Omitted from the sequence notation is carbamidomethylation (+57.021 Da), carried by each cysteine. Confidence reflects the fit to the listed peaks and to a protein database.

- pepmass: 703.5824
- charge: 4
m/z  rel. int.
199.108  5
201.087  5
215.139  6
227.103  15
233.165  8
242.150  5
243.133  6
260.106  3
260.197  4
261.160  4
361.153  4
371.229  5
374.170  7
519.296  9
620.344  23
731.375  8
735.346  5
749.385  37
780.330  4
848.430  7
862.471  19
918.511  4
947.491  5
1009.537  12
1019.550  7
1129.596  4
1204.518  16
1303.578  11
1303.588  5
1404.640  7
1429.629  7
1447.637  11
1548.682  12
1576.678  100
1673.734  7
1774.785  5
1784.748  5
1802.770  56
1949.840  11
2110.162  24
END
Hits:
1. AAVENGCHHLDVSGEPEFLETMQLK	secure
Modifications: only the fixed ones
Monoisotopic mass: 2810.3004 Da
Precursor mass error: +0.0 ppm
Intensity explained: 83%
Cleavages seen: 12 of 24
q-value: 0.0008
Precursor neutral mass: 2810.300 Da
Peak assignments: 199.108: internal EP-CO, 215.139: internal LE-CO, 227.103: internal EP, 233.165: internal FL-CO, 242.150: b3, 243.133: internal LE, 260.106: internal MQ, 260.197: y2, 261.160: internal FL, 361.153: internal TMQ, 371.229: y3-NH3, 374.170: internal PEF, 519.296: y4, 620.344: y5, 731.375: y6-H2O, 749.385: y6, 780.330: b15-NH3(2+), 862.471: y7, 1009.537: y8, 1204.518: b11, 1303.588: b12, 1429.629: b14-H2O, 1447.637: b14, 1548.682: a15, 1576.678: b15, 1673.734: b16, 1774.785: a17, 1802.770: b17, 1949.840: b18

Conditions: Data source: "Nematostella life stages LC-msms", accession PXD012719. Derived from Nematostella vectensis. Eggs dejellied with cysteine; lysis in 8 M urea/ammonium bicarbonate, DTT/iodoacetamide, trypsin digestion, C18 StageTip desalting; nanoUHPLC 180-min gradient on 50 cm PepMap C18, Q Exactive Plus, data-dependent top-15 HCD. Proteins were digested with trypsin. Processing: isotope clusters collapsed and converted to charge 1; other peaks left as measured.